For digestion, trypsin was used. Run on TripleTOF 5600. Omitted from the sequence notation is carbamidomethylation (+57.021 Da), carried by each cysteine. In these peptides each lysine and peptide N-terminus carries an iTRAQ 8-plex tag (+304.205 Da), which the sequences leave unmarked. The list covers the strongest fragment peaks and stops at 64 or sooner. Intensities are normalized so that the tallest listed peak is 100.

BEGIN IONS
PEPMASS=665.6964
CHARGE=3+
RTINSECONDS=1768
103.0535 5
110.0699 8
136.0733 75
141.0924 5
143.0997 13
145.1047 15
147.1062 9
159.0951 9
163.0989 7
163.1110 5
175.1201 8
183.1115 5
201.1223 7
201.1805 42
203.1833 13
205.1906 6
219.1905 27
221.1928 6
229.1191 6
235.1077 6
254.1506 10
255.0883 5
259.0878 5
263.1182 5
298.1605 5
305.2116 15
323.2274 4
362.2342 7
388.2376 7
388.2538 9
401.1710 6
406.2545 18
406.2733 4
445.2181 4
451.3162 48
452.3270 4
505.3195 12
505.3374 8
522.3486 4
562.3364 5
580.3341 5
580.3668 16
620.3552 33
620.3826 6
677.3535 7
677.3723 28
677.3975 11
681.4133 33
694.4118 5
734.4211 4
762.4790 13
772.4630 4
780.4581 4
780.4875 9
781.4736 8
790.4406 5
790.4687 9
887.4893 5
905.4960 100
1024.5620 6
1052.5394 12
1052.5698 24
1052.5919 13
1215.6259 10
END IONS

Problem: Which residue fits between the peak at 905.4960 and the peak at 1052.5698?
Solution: For a gap of 147.0738, the match is phenylalanine (F), with residue mass 147.0684.

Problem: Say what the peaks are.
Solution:
Imm-Y	136.0733
int(ID)	229.1191
int(DGID)	401.1710
b1	406.2545
y1	451.3162
b2	505.3374
y2	580.3668
b3	620.3552
b4	677.3723
y3	681.4133
y4-H2O	762.4790
b5-H2O	772.4630
y4	780.4875
b5	790.4687
b6-H2O	887.4893
b6	905.4960
b7	1052.5698
b8	1215.6259

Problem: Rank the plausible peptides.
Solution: {"TVDGIDFYVTEK": "99%"}

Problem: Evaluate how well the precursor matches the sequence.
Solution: Referenced to the computed m/z of 665.7013, the error is -7.4 ppm.

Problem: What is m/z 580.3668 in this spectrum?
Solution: The peak at m/z 580.3668 belongs to y2, i.e. the last 2 residues (EK), charge 1+.

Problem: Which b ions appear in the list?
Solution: b1, b2, b3, b4, b5, b6, b7 and b8.